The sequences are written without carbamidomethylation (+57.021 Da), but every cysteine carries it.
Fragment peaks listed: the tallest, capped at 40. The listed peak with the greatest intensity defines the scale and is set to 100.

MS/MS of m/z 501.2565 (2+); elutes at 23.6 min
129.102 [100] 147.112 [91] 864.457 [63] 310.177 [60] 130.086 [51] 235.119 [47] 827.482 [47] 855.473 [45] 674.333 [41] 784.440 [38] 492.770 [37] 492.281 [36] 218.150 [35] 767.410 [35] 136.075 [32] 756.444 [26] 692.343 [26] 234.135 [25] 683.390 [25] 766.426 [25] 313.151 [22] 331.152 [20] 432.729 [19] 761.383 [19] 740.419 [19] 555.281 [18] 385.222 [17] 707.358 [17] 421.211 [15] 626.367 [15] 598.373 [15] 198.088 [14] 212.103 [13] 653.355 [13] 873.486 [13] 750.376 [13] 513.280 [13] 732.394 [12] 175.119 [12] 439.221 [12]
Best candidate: HPNTIEYK
Confidence in the match: secure
Modifications: none
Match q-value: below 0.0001
Residues whose order the peaks leave open: T4-I5
Annotated peaks:
129.102: y1-H2O
130.086: y1-NH3
136.075: imm(Y)
147.112: y1
212.103: internal-PN
235.119: b2
310.177: y2
313.151: internal-PNT
331.152: b3-H2O
421.211: y3-H2O
432.729: y7++
439.221: y3
555.281: internal-PNTIE
653.355: y5
674.333: b6-H2O
692.343: b6
750.376: y6-NH3
767.410: y6
864.457: y7

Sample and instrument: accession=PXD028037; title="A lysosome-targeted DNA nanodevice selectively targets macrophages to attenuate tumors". Organism: Mus musculus. The protease here was trypsin. Instrument: Orbitrap Fusion Lumos, HCD.